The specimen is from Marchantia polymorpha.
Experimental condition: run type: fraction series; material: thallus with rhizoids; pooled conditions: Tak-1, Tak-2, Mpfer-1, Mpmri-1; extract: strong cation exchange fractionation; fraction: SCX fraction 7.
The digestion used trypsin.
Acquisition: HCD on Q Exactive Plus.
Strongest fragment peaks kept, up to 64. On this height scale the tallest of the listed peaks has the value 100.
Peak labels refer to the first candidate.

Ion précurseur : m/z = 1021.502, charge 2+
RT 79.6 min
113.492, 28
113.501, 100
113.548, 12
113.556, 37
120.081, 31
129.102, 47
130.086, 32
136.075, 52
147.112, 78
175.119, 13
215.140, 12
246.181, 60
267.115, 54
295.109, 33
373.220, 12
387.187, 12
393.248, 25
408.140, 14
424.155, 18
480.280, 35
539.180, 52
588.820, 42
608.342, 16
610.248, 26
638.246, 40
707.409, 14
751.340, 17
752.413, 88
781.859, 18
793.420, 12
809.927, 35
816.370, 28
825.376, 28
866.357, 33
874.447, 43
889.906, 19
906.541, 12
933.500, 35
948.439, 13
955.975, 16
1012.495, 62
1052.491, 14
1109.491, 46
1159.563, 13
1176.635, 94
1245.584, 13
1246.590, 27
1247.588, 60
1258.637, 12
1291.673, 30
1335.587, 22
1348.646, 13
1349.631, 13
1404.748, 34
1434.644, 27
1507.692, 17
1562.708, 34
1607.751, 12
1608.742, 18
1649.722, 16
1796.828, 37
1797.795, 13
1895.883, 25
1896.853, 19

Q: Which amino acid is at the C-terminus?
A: K (lysine).

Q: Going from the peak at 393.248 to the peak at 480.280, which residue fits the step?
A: They sit 87.032 apart, and that matches serine (S) (residue mass 87.032).

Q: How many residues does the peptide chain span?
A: The peptide has 17 residues.

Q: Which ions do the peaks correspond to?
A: 147.11: y1, 246.18: y2, 393.25: y3, 480.28: y4, 608.34: y5, 707.41: y6, 933.50: y8, 1176.64: y10, 588.82: y10 2+, 1291.67: y11, 1404.75: y12, 752.41: y13 2+, 809.93: y14 2+, 874.45: y15 2+, 955.98: y16 2+, 295.11: b2, 424.16: b3, 539.18: b4, 638.25: b5, 751.34: b6, 866.36: b7, 1109.49: b9, 1335.59: b11, 1434.64: b12, 1562.71: b13, 781.86: b13 2+, 825.38: b14 2+, 1796.83: b15, 1895.88: b16, 948.44: b16 2+, 129.10: y1-H2O, 130.09: y1-NH3, 816.37: b14-H2O 2+, 889.91: b15-H2O 2+, 267.12: a2, 1012.50: prec-H2O 2+, 408.14: internal YED, 120.08: imm F, 136.08: imm Y

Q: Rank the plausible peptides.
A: MYEDVLDSRPEVQSFVK [confident]

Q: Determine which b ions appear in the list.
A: b2, b3, b4, b5, b6, b7, b9, b11, b12, b13, b14, b15 and b16.

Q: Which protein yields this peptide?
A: Dienelactone hydrolase domain-containing protein (AXG93_59s1190, A0A176W2I1), residues 198 to 214.

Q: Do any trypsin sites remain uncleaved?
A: Count: 0.

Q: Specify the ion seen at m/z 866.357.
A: The ion b7 accounts for m/z 866.357: the first 7 residues (MYEDVLD), charge 1+.